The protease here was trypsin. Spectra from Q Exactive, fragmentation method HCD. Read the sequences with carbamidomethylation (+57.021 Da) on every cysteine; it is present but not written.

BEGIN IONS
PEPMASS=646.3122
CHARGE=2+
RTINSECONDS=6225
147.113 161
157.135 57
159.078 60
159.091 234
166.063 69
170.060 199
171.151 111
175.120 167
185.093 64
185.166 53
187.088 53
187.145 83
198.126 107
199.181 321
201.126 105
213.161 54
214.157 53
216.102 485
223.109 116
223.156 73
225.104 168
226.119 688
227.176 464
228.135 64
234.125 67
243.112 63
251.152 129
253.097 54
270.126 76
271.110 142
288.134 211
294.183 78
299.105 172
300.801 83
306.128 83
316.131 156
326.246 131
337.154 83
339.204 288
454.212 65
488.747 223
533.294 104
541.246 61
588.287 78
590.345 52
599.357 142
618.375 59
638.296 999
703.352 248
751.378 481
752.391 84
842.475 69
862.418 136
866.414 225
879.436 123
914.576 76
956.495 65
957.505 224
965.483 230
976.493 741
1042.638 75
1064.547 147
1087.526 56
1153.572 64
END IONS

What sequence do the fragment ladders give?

With m/z 646.3122 and charge 2+, the precursor has a neutral mass of 1290.610 Da.

y series (read from the C-terminus; start 19.018, water plus a proton):
y1 147.113: +128.095 = K
y2 294.183: +147.070 = F
y3 454.212: +160.029 = C(+57.02)
y5 638.296: +184.084 = a gap (could be P + S, in either order)
y7 879.436: +241.140 = a gap (could be L/I + Q, in either order)
y8 976.493: +97.057 = P
What remains between the final y ion and the whole peptide (MH+)? 315.12 = a gap (could be E + W, in either order)

b series read N-terminus first; origin at a proton (1.007):
b2 316.131: +315.124 = a gap (could be E + W, in either order)
b4 541.246: +225.115 = a gap (could be P + Q, in either order)
b6 751.378: +210.132 = a gap (could be L/I + P, in either order)

The complement of y 879.436 lies 128.06 from b 541.246: Q
The complement of y 638.296 lies 113.08 from b 541.246: L/I
The complement of y 638.296 lies 97.05 from b 751.378: P
The complement of y 454.212 lies 87.03 from b 751.378: S

From these steps alone: <gap 315.124>PQLPSCFK. L stands for leucine or isoleucine, which have the same mass.

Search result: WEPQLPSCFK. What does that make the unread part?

315.124 Da is WE, whose residues add up to 315.122.
Peptide mass: 1290.607 Da (calculated).

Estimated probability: 99%
Peaks accounted for: 147.113 = y1 +K, 294.183 = y2 +F, 454.212 = y3 +C, 638.296 = y5 +PS, 879.436 = y7 +QL, 976.493 = y8 +P, 488.747 = y8(2+), 316.131 = b2 +WE, 541.246 = b4 +PQ, 751.378 = b6 +LP, 862.418 = y7-NH3, 1087.526 = y9-H2O, 288.134 = a2, 339.204 = internal-PQL, 159.091 = imm W